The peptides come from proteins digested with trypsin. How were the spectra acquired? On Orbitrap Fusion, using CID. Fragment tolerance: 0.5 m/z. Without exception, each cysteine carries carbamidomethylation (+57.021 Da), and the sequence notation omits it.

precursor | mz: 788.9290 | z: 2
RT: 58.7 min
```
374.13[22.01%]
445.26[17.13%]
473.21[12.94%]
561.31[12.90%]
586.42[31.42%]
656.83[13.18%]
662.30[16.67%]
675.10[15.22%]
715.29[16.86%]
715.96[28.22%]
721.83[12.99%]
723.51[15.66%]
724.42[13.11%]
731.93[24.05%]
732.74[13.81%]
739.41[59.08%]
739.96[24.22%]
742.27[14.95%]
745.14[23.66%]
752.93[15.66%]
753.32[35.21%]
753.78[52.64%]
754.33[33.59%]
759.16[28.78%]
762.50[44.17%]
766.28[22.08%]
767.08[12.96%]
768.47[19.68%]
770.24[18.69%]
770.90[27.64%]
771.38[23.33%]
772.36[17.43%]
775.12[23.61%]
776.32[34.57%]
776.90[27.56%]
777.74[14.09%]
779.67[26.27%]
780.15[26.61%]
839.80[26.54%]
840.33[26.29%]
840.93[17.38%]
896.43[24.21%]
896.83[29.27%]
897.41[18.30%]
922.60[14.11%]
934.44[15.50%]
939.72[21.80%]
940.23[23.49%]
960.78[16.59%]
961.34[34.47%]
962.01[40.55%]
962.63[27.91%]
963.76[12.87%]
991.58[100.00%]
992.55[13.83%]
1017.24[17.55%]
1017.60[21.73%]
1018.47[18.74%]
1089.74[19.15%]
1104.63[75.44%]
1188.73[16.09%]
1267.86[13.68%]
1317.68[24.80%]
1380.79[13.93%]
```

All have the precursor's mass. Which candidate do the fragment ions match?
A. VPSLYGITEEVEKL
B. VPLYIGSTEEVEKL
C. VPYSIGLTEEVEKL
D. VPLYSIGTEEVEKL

Which one? B, VPLYIGSTEEVEKL. Matched b and y fragment ions: 8 for A, 13 for B, 8 for C and 11 for D.

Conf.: 0.99
Labelled peaks: 934.44 (y8), 991.58 (y9), 1104.63 (y10), 1267.86 (y11), 1380.79 (y12), 739.41 (y13^2), 473.21 (b4), 586.42 (b5), 1089.74 (b10), 1188.73 (b11), 1317.68 (b12), 445.26 (a4), 780.15 (parent-H2O^2), 992.55 (y9 isotope)